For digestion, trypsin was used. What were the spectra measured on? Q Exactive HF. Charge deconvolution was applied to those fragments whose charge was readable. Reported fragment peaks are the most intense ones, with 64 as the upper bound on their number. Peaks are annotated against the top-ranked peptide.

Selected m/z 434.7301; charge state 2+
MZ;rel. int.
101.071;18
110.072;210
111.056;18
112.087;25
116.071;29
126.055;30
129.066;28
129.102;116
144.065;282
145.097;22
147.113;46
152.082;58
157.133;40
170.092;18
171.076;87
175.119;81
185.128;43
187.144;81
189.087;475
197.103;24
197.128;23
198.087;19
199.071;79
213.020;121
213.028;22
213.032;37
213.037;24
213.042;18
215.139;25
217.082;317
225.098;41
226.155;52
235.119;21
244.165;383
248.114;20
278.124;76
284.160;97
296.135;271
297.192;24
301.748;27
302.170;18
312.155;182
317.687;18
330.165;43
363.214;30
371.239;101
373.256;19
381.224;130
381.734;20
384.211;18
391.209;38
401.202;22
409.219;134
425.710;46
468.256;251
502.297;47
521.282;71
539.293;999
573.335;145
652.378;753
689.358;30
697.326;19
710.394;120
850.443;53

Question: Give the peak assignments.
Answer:
- immonium H, 110.072
- y1-H2O, 129.102
- y1, 147.113
- IA-CO internal, 157.133
- IA internal, 185.128
- TI-CO internal, 187.144
- a2, 189.087
- SH-CO internal, 197.103
- TI-H2O internal, 197.128
- b2-H2O, 199.071
- TI internal, 215.139
- b2, 217.082
- SH internal, 225.098
- y2-H2O, 226.155
- HP internal, 235.119
- y2, 244.165
- ASH-H2O internal, 278.124
- ASH internal, 296.135
- a3, 302.170
- b3-H2O, 312.155
- y6-H2O++, 317.687
- b3, 330.165
- y3-H2O, 363.214
- y3, 381.224
- b4, 401.202
- IASH internal, 409.219
- y4, 468.256
- y5-H2O, 521.282
- y5, 539.293
- y6, 652.378

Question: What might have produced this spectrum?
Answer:
  DTIASHPK: almost certain, 99%

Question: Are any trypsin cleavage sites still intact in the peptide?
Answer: No.